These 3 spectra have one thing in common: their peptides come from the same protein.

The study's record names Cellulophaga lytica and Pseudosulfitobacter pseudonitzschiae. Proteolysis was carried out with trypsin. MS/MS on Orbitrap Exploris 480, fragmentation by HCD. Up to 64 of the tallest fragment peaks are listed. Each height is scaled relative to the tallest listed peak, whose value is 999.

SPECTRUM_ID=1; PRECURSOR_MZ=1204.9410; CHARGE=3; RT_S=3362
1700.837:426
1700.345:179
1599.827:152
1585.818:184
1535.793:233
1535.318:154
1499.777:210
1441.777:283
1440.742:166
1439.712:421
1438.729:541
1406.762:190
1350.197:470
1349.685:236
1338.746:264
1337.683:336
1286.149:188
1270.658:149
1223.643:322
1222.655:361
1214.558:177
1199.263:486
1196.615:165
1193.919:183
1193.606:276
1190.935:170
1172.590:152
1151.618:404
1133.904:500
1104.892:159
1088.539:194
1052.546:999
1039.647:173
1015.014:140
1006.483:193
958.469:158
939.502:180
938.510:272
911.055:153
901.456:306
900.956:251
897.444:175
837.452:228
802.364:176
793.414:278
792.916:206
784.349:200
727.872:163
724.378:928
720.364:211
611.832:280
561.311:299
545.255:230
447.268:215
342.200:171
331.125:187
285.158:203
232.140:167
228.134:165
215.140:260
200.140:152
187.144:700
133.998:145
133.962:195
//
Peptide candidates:
- TISNEADAIKNLSNLLDTNFTDAVNTIYNSKGR, confident
Matched peaks: 232.140 (y2), 447.268 (y4), 561.311 (y5), 724.378 (y6), 837.452 (y7), 938.510 (y8), 1052.546 (y9), 1151.618 (y10), 1222.655 (y11), 611.832 (y11^2), 1337.683 (y12), 1438.729 (y13), 1585.818 (y14), 793.414 (y14^2), 900.956 (y16^2), 958.469 (y17^2), 1015.014 (y18^2), 1349.685 (y24^2), 1441.777 (y26^2), 215.140 (b2), 545.255 (b5), 802.364 (b8), 1270.658 (b12), 792.916 (b15^2), 1006.483 (y18-NH3^2), 784.349 (b8-H2O), 897.444 (b9-H2O), 727.872 (b14-NH3^2), 187.144 (a2), 1199.263 (parent-NH3^3), 200.140 (internal-NL-CO), 228.134 (internal-NL), 285.158 (internal-AVN), 331.125 (internal-SNE), 342.200 (internal-LLD), 901.456 (y16^2 M+1), 1350.197 (y24^2 M+1)

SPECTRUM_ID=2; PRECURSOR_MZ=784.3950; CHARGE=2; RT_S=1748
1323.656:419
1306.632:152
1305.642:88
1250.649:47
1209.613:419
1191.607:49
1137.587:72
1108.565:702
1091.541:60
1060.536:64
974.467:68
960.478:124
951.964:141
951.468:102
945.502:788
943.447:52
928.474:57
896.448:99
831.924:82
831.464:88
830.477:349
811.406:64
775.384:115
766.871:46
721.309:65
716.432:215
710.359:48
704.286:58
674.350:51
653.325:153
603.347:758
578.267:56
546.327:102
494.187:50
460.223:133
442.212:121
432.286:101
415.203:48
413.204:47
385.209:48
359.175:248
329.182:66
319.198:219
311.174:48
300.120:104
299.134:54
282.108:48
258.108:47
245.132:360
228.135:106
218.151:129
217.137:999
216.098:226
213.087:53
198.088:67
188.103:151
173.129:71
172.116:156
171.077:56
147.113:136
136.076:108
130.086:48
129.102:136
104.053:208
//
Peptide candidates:
- MLNTYDNIGNLTAK, confident
Matched peaks: 147.113 (y1), 218.151 (y2), 319.198 (y3), 432.286 (y4), 546.327 (y5), 603.347 (y6), 716.432 (y7), 830.477 (y8), 945.502 (y9), 1108.565 (y10), 1209.613 (y11), 1323.656 (y12), 245.132 (b2), 359.175 (b3), 460.223 (b4), 129.102 (y1-H2O), 130.086 (y1-NH3), 928.474 (y9-NH3), 1091.541 (y10-NH3), 1191.607 (y11-H2O), 1305.642 (y12-H2O), 1306.632 (y12-NH3), 653.325 (y12-H2O^2), 710.359 (y13-NH3^2), 442.212 (b4-H2O), 217.137 (a2), 775.384 (parent-H2O^2), 188.103 (internal-NT-CO), 198.088 (internal-NT-H2O), 216.098 (internal-NT), 228.135 (internal-LN), 311.174 (internal-LNT-H2O), 329.182 (internal-LNT), 494.187 (internal-NTYD), 104.053 (immonium M), 136.076 (immonium Y)

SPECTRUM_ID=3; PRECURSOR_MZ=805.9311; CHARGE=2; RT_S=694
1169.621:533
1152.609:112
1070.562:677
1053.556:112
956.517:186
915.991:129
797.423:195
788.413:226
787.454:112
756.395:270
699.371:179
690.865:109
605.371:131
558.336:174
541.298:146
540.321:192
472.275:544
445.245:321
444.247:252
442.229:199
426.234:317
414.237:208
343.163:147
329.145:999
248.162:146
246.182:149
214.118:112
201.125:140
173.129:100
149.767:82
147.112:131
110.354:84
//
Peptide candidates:
- VNDIVNNNQKPEVK, confident
Matched peaks: 147.112 (y1), 246.182 (y2), 472.275 (y4), 956.517 (y8), 1070.562 (y9), 1169.621 (y10), 699.371 (y12^2), 756.395 (y13^2), 214.118 (b2), 329.145 (b3), 442.229 (b4), 541.298 (b5), 1152.609 (y10-NH3), 690.865 (y12-NH3^2), 414.237 (a4), 797.423 (parent-NH3^2), 343.163 (internal-NDI)

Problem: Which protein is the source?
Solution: KpsF/GutQ family protein (Celly_0031, F0RFC4, Cellulophaga lytica).

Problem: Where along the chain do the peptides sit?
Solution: TISNEADAIKNLSNLLDTNFTDAVNTIYNSKGR (14-46), VNDIVNNNQKPEVK (201-214), MLNTYDNIGNLTAK (254-267).

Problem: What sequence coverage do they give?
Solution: 19% (61 of 321 residues).